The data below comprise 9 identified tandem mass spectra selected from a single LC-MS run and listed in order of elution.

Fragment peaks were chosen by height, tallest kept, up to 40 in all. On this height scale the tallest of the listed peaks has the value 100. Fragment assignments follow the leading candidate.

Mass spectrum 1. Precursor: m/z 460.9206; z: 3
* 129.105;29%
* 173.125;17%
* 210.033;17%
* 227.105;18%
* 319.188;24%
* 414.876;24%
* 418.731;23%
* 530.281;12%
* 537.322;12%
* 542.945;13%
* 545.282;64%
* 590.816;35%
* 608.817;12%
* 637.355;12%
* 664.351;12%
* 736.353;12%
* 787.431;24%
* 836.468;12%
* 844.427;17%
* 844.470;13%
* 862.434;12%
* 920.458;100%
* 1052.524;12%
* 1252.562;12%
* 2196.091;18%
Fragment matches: y5 = 545.282, y7 +EL = 787.431, y8 +G = 844.427, y10 +AH = 1052.524, y11++ +K = 590.816, b5 = 537.322, b8 +GEL = 836.468, b8++ = 418.731, b12-H2O++ = 608.817, a2 = 173.125
Ranking:
1. SLKAHGELPETAK (confidence 0.90)

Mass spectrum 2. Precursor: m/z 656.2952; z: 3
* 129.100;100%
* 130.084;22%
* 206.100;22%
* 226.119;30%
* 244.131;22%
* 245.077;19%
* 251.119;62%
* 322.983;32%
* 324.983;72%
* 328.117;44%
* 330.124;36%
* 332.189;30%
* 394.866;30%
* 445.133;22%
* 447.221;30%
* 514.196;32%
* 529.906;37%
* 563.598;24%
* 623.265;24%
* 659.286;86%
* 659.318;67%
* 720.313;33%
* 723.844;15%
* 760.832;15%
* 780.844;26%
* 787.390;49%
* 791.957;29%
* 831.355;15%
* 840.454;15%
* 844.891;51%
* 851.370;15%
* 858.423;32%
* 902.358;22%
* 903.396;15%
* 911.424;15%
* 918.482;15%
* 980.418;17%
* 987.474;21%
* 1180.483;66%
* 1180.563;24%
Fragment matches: y3 +ANK = 332.189, y4 +D = 447.221, y6 +PD = 659.286, y7 +K = 787.390, y8 +A = 858.423, y9 +E = 987.474, y14++ = 780.844, y15++ +K = 844.891, b7 = 851.370, b8 +E = 980.418, b10 +EA = 1180.483, b13++ +KPD = 760.832, y1-NH3 = 130.084, y2-NH3 = 244.131, b16-NH3++ = 902.358, a2 = 251.119, internal DE = 245.077, internal PDD = 328.117
Ranking:
1. MFKDEEAEEAKPDDANK (confidence 0.99)

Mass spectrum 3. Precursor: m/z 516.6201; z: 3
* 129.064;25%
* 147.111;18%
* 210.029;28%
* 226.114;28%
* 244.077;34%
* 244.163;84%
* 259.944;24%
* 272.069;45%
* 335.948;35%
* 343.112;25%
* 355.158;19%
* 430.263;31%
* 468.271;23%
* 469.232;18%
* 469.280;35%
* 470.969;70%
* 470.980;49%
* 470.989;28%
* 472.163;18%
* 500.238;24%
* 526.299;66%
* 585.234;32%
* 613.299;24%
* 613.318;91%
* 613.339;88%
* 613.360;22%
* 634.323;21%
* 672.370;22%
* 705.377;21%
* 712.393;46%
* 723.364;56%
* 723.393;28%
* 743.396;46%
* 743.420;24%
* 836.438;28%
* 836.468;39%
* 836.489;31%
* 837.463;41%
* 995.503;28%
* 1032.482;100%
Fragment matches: y1 +K = 147.111, y2 +P = 244.163, y4 +PQ = 469.280, y5 +G = 526.299, y6 +S = 613.339, y7 +V = 712.393, b7 = 723.364, b8 +I = 836.438, b6-H2O = 634.323, internal QPE = 355.158
Ranking:
1. VPQPETAIVSGPQPK (confidence 0.99)

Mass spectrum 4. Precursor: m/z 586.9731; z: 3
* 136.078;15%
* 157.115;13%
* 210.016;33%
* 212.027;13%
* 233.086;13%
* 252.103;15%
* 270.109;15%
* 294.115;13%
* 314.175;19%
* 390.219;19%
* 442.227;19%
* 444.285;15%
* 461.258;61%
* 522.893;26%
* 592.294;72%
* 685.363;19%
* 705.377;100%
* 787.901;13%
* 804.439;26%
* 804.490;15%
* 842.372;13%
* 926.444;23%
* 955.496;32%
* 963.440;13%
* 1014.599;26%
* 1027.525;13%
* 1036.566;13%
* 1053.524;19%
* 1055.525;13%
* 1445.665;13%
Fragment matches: y3 +TNR = 390.219, y4 +A = 461.258, y5 +M = 592.294, y6 +I = 705.377, y7 +V = 804.439, y9 +PI = 1014.599, y14++ = 787.901, b3 +ALE = 314.175
Ranking:
1. ALESEQSPIVIMATNR (confidence 0.90)

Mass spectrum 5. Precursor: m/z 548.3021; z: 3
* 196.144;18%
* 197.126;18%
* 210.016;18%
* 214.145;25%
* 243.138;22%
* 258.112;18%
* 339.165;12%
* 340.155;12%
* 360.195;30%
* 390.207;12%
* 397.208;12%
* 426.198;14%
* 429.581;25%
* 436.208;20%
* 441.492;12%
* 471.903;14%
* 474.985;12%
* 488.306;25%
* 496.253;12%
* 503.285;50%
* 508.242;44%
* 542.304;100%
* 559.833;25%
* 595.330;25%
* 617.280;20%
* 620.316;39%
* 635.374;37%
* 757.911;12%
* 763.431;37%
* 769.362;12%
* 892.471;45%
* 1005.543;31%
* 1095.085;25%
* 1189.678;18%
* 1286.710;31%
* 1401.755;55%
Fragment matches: y3 +QGR = 360.195, y5 +FK = 635.374, y6 +Q = 763.431, y7 +E = 892.471, y8 +L = 1005.543, y8++ = 503.285, y10 +AL = 1189.678, y10++ = 595.330, y11 +P = 1286.710, y11+++ = 429.581, y12 +D = 1401.755, y13++ +I = 757.911, b3-H2O = 339.165, b3-NH3 = 340.155, b5-NH3 = 508.242, precursor-H2O+++ = 542.304, internal EQ = 258.112, internal IDPA = 397.208
Ranking:
1. QIDPALLEQFKQGR (confidence 0.99)

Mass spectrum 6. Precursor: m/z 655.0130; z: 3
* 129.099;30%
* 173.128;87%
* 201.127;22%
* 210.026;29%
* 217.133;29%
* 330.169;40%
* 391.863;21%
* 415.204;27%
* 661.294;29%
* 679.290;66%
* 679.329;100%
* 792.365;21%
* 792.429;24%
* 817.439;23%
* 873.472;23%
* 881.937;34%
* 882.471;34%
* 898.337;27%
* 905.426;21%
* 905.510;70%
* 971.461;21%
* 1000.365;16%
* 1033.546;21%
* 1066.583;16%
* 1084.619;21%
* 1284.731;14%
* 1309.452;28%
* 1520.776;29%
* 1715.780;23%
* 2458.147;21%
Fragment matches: y5 = 679.329, y6 +L = 792.429, y7 +L = 905.510, y12 = 1520.776, y13++ +I = 817.439, b2 +SI = 201.127, b3 +E = 330.169, b11 = 1284.731, a2 = 173.128
Ranking:
1. SIEIDDEKKLLPFMER (confidence 0.90)

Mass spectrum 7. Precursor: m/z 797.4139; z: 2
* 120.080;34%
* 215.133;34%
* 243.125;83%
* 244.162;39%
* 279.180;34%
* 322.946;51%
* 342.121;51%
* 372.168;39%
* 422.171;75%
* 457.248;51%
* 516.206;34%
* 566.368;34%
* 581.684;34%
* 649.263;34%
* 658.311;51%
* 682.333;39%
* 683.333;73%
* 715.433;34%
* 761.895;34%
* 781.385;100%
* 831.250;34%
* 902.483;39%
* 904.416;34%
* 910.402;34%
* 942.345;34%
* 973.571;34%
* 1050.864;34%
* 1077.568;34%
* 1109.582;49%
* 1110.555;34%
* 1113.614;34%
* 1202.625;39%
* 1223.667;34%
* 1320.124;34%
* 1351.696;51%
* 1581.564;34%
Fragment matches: y3 +C[+57.0215]DK = 422.171, y5 +FI = 682.333, y6 +V = 781.385, y9 +NTL = 1109.582, y11 +EI = 1351.696, b6-NH3 = 683.333, imm F = 120.080
Ranking:
1. IEEINTLVFIC[+57.0215]DK (confidence 0.90)

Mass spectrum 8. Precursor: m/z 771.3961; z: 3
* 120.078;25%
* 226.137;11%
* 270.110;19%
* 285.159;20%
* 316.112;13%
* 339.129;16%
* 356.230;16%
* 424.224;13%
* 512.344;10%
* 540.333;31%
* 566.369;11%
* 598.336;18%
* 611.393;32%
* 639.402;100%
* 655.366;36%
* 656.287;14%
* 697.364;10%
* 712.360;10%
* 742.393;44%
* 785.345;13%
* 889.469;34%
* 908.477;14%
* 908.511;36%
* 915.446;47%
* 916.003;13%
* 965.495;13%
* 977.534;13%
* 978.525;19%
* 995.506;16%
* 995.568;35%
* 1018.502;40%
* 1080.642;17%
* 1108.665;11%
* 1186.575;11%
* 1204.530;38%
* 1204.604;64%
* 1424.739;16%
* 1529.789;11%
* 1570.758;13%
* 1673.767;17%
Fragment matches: y4 = 598.336, y5 +G = 655.366, y6 +S = 742.393, y7 +F = 889.469, y8 +E = 1018.502, y15 = 1673.767, b5 = 540.333, b6 +V = 639.402, b9 +PGD = 908.511, b14++ = 712.360, b15 +F = 1570.758, y10-H2O = 1186.575, b4-NH3 = 424.224, b10-H2O = 977.534, b10-NH3 = 978.525, internal PGD = 270.110, internal IGN = 285.159, imm F = 120.078
Ranking:
1. RIGNVVPGDSIGEEFSGYIFR (confidence 0.90)

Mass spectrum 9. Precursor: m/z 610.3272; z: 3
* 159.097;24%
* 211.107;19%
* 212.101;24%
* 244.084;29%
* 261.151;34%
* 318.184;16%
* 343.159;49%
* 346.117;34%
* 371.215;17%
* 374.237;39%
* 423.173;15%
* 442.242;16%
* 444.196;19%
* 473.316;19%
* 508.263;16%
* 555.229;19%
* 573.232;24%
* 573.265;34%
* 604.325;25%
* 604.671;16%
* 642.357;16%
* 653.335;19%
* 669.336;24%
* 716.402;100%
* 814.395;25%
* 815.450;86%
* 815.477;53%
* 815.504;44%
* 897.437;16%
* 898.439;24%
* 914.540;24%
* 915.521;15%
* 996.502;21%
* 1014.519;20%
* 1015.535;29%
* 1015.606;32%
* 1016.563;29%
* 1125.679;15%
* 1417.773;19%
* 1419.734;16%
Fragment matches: y2 +NK = 261.151, y3 +I = 374.237, y4 +V = 473.316, y6 +NE = 716.402, y7 +V = 815.450, y8 +V = 914.540, b7 = 814.395, b9 +TV = 1014.519, b2-NH3 = 211.107, b8-H2O = 897.437, b9-H2O = 996.502, precursor-H2O+++ = 604.325
Ranking:
1. INTDEIQTVVNEVINK (confidence 0.90)

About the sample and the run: The proteins had been digested by trypsin.